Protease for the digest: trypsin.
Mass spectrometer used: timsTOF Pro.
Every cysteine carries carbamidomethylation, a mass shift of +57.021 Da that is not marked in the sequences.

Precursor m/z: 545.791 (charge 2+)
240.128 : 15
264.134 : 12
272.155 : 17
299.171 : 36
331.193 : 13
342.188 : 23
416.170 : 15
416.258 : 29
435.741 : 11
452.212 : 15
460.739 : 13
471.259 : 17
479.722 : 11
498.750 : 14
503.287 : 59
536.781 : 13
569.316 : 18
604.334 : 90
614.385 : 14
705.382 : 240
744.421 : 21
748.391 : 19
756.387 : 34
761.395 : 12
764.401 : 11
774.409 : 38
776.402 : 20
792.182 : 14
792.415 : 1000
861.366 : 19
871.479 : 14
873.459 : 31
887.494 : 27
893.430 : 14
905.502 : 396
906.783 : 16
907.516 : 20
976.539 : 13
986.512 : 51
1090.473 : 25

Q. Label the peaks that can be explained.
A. 416.258 is y4; 503.287 is y5 +S; 604.334 is y6 +T; 705.382 is y7 +T; 792.415 is y8 +S; 905.502 is y9 +L; 976.539 is y10 +A; 299.171 is b3 +NAL; 774.409 is y8-H2O; 887.494 is y9-H2O; 536.781 is precursor-H2O 2+

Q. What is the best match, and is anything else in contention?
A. NALSTTSGLAR
How sure: confident, 99%

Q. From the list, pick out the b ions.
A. b3.

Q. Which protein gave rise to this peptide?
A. Imidazoleglycerol-phosphate dehydratase (PDIGIT_LOCUS7003, A0A9W4XQN9), residues 114 to 124.

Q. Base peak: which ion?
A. m/z: 792.415 | Ion: y8 | Description: the last 8 residues (STTSGLAR), charge 1+